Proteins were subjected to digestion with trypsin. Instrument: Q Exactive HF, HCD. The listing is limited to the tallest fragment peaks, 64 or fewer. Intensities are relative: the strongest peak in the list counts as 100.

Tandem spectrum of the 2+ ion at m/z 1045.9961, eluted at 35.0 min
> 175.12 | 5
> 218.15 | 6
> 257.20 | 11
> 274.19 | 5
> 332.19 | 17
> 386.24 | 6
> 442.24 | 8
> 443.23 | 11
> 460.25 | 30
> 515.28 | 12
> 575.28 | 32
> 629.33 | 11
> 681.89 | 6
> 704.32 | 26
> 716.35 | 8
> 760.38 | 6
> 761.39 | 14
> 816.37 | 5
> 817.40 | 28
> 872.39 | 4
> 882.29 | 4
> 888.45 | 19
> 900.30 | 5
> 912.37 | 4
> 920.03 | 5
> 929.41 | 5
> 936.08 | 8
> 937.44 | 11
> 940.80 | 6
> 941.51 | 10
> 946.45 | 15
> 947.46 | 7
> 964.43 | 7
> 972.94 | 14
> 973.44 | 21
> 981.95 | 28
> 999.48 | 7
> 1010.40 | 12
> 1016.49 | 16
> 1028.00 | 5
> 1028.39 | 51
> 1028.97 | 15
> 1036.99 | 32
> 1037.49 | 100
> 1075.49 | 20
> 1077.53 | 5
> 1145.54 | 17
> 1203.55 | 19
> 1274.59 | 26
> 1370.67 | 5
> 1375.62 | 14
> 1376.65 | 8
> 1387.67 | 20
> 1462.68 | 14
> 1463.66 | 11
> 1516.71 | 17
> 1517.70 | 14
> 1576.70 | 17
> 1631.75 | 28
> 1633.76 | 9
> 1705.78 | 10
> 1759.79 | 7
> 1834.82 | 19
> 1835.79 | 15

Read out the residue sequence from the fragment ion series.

For the precursor at m/z 1045.9961 in charge state 2+, the neutral mass is 2089.978 Da.

y series, C-terminal end first, starting from the mass of water plus a proton (19.018):
y2 218.15: +199.13 = a gap that may be A + K (this step gives no order)
y3 332.19: +114.04 = N
y4 460.25: +128.06 = Q
y5 575.28: +115.03 = D
y6 704.32: +129.04 = E
y8 888.45: +184.13 = a gap that may be A + L/I (this step gives no order)
y9 1016.49: +128.04 = Q
y10 1145.54: +129.05 = E
y12 1375.62: +230.08 = a gap that may be E + T (this step gives no order)
y14 1576.70: +201.08 = a gap that may be N + S (this step gives no order)
Subtract the last y ion from the whole peptide (MH+): 514.28 = an unresolved gap

Reading from the N-terminal end, the b series starts at a proton (1.007):
b2 257.20: +256.19 = a gap consistent with K + K
b3 386.24: +129.04 = E
b4 515.28: +129.04 = E
b5 629.33: +114.05 = N
b6 716.35: +87.02 = S
b7 817.40: +101.05 = T
b8 946.45: +129.05 = E
b9 1075.49: +129.04 = E
b10 1203.55: +128.06 = Q
b11 1274.59: +71.04 = A
b12 1387.67: +113.08 = L/I
b13 1516.71: +129.04 = E
b14 1631.75: +115.04 = D
b15 1759.79: +128.04 = Q
(MH+ - H2O) less the final b ion: 313.18 = an unresolved gap

From these steps alone: <256.19>EENSTEEQALEDQN<199.13>. Each L may be isoleucine.

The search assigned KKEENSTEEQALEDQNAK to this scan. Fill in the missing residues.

- KK: calculated 256.190, observed 256.19
- AK: calculated 199.132, observed 199.13
Its calculated mass is 2089.976 Da, and the precursor gives 2089.978.

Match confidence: 99%
Annotated peaks: 218.15 (y2), 332.19 (y3), 460.25 (y4), 575.28 (y5), 704.32 (y6), 888.45 (y8), 1016.49 (y9), 1145.54 (y10), 1375.62 (y12), 1462.68 (y13), 1576.70 (y14), 1705.78 (y15), 1834.82 (y16), 981.95 (y17^2), 257.20 (b2), 386.24 (b3), 515.28 (b4), 629.33 (b5), 716.35 (b6), 817.40 (b7), 946.45 (b8), 1075.49 (b9), 1203.55 (b10), 1274.59 (b11), 1387.67 (b12), 1516.71 (b13), 1631.75 (b14), 816.37 (b14^2), 1759.79 (b15), 937.44 (b16^2), 972.94 (b17^2), 442.24 (y4-H2O), 443.23 (y4-NH3), 999.48 (y9-NH3), 973.44 (y17-NH3^2), 929.41 (b8-NH3), 1370.67 (b12-NH3), 964.43 (b17-NH3^2), 1036.99 (precursor-H2O^2), 1037.49 (precursor-NH3^2)